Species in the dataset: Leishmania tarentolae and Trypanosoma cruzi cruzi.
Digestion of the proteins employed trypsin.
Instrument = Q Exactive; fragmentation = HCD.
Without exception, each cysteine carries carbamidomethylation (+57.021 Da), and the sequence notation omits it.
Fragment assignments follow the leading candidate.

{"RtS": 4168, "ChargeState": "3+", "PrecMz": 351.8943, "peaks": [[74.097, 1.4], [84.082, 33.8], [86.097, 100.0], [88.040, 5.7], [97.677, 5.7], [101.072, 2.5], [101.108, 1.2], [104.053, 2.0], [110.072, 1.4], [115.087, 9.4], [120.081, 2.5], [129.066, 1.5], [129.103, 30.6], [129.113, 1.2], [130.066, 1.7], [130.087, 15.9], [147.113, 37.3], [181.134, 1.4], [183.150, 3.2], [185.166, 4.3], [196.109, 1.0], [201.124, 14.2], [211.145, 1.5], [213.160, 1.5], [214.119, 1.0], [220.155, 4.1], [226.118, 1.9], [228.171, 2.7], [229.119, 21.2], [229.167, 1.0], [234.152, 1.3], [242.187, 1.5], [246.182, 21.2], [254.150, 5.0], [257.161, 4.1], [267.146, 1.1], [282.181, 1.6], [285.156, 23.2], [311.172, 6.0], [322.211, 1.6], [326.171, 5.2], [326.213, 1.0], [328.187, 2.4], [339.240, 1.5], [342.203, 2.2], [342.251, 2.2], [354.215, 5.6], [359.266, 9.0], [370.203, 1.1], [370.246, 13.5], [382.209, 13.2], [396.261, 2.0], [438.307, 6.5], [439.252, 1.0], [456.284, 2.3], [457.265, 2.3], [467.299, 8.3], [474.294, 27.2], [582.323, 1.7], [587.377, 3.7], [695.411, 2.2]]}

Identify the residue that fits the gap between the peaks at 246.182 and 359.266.
The gap comes to 113.084. The residue that fits is leucine or isoleucine (L/I), residue mass 113.084.

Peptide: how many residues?
The peptide is 10 residues long.

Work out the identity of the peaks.
y1 +K: 147.113
y2 +V: 246.182
y3 +L: 359.266
y4 +D: 474.294
y5 +L: 587.377
b2 +IK: 242.187
b4 +GA: 370.246
b5 +P: 467.299
b5^2+: 234.152
b7 +LD: 695.411
y1-18: 129.103
y1-17: 130.087
y2-18: 228.171
y4-18: 456.284
y4-17: 457.265
b3-17: 282.181
a4: 342.251
GA-28 internal: 101.072
GA internal: 129.066
PL-28 internal: 183.150
LV-28 internal: 185.166
LD-28 internal: 201.124
PL internal: 211.145
LV internal: 213.160
GAP internal: 226.118
LD internal: 229.119
KGA internal: 257.161
PLD internal: 326.171
DLV internal: 328.187
LDL internal: 342.203
KGAP internal: 354.215
immonium K-17: 84.082
immonium L/I: 86.097
immonium D: 88.040
immonium K: 101.108

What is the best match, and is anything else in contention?
IKGAPLDLVK [firm, 99%]

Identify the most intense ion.
You are looking at immonium L/I at m/z 86.097, which corresponds to the immonium ion of leucine or isoleucine.

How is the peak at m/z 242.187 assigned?
m/z: 242.187 | Ion: b2 | Description: the first 2 residues (IK), charge 1+

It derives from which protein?
Methylcrotonoyl-coa carboxylase biotinylated subunitprotein-like protein (LtaPh_3136200, A0A640KPA4, Leishmania tarentolae), residues 363 to 372.

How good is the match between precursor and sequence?
The error is +1.6 ppm, given a calculated m/z of 351.8937.